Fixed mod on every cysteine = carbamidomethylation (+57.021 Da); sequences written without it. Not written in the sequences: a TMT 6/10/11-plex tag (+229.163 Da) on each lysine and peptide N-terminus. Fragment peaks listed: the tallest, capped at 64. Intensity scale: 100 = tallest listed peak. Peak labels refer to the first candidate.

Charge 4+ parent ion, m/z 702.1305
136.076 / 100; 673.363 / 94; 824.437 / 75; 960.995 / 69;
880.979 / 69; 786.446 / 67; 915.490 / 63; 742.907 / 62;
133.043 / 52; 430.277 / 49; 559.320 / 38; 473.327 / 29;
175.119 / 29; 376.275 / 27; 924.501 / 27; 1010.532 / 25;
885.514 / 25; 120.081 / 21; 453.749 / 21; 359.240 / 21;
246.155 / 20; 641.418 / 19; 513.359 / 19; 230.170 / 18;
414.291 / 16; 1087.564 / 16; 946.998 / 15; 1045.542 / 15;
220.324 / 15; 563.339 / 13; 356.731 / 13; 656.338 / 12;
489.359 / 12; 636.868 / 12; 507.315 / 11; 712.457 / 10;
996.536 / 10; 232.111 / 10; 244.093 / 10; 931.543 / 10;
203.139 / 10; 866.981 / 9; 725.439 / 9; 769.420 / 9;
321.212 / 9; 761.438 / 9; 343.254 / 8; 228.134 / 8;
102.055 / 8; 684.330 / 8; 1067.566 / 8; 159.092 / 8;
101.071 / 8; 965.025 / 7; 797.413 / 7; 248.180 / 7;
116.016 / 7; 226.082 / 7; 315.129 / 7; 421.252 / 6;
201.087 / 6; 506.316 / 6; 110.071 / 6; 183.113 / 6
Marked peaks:
y1 +R 175.119
y2 +A 246.155
y3 +L 359.240
y4 +A 430.277
y5 +E 559.320
y6 +N 673.363
y7 +L 786.446
y8 +V 885.514
y9 +C 1045.542
b1 +L 343.254
b2 +A 414.291
b3 +V 513.359
b4 +Q 641.418
b5 +A 712.457
b9^2 636.868
b11^2 +PD 742.907
b12^2 +Y 824.437
b13^2 +L 880.979
b14^2 +C 960.995
b15^2 +V 1010.532
y6-17 656.338
y7-17 769.420
int(AE) 201.087
int(NE-18) 226.082
int(VQ) 228.134
int(NE) 244.093
int(NEA) 315.129
immonium Q 101.071
immonium E 102.055
immonium F 120.081
immonium C(cam) 133.043
immonium Y 136.076
whole tag 230.170
Candidate: LAVQAEQFRPDYLCVLNEALAR
Certainty: confident
Also possible: none
Elemental formula: C122[13C]4H202N33[15N]O36S; Calculated monoisotopic mass: 2804.4846 Da; Mass error: +2.9 ppm; Matched intensity: 71%; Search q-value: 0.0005

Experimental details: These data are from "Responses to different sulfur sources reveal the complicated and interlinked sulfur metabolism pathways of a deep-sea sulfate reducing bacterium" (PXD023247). This one is from Oceanidesulfovibrio marinus. Experimental condition: run type: fraction series; strain: CS1; material: cells. The proteins were cleaved with trypsin. Fragmentation was carried out by HCD, with Q Exactive Plus as the instrument.